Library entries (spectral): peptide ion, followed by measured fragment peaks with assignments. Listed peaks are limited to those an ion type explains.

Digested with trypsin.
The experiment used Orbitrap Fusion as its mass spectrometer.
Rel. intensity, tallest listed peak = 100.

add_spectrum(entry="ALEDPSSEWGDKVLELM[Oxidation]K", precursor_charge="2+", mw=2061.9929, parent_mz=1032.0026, peakList={817.909: (100, "y14²⁺"), 1000.002: (65, "prec-CH4SO²⁺"), 785.908: (37, "y14-CH4SO²⁺"), 875.422: (19, "y15²⁺"), 407.232: (19, "y3"), 294.148: (18, "y2"), 157.133: (18, "a2"), 1234.642: (17, "y10"), 1048.571: (16, "y9"), 1022.994: (15, "prec-H2O²⁺"), 829.360: (15, "b8"), 185.128: (14, "b2"), 536.274: (13, "y4"), 940.444: (12, "y16²⁺ iso1"), 429.197: (11, "b4"), 939.944: (9, "y16²⁺"), 984.567: (9, "y9-CH4SO"), 1634.801: (9, "y14"), 809.406: (9, "y14-NH3²⁺"), 1527.740: (8, "b14"), 1414.656: (8, "b13"), 649.360: (8, "y5"), 343.233: (7, "y3-CH4SO"), 748.426: (7, "y6"), 808.909: (7, "y14-H2O²⁺"), 1769.883: (6, "b16"), 996.485: (6, "y17²⁺"), 876.513: (6, "y7"), 585.362: (5, "y5-CH4SO")})
Conf.: 99%

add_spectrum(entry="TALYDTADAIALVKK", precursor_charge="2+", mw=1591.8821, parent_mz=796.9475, peakList={1144.655: (100, "y11"), 173.092: (78, "b2"), 286.176: (76, "b3"), 1307.717: (69, "y12"), 1029.629: (54, "y10"), 710.907: (52, "y13²⁺"), 928.582: (40, "y9"), 654.366: (35, "y12²⁺"), 857.546: (35, "y8"), 145.097: (30, "a2"), 275.208: (27, "y2"), 558.398: (26, "y5"), 742.519: (24, "y7"), 249.159: (20, "internal LY-CO"), 136.075: (18, "immonium Y"), 374.277: (15, "y3"), 392.182: (15, "internal LYD"), 487.361: (14, "y4"), 1420.801: (13, "y13"), 564.268: (12, "b5"), 787.936: (11, "prec-H2O²⁺"), 671.483: (11, "y6"), 1126.649: (11, "y11-H2O"), 421.244: (10, "a4"), 147.113: (9, "y1"), 277.155: (9, "internal LY"), 645.359: (9, "y12-H2O²⁺"), 449.240: (8, "b4")})
Conf.: 99%

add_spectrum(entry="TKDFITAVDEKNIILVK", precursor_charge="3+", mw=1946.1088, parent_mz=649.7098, peakList={859.490: (100, "y15²⁺"), 671.900: (27, "y12²⁺"), 230.149: (25, "b2"), 801.977: (23, "y14²⁺"), 728.443: (21, "y13²⁺"), 1071.638: (18, "y9"), 699.477: (16, "y6"), 1170.706: (14, "y10"), 469.805: (14, "y8-H2O²⁺"), 1342.785: (14, "y12"), 246.181: (13, "y2"), 777.417: (12, "b7"), 359.265: (12, "y3"), 345.177: (11, "b3"), 263.102: (11, "internal DF"), 616.028: (11, "y16³⁺"), 991.508: (9, "b9"), 621.376: (9, "y11²⁺"), 235.107: (9, "internal DF-CO"), 212.139: (9, "b2-H2O"), 605.331: (9, "b5"), 1241.739: (8, "y11"), 851.481: (8, "b15²⁺"), 956.618: (8, "y8"), 478.810: (8, "y8²⁺"), 738.387: (8, "b13²⁺"), 376.186: (7, "internal DFI"), 794.934: (7, "b14²⁺"), 261.159: (6, "internal FI"), 233.164: (6, "internal FI-CO"), 414.289: (6, "y7²⁺")})
Conf.: 99%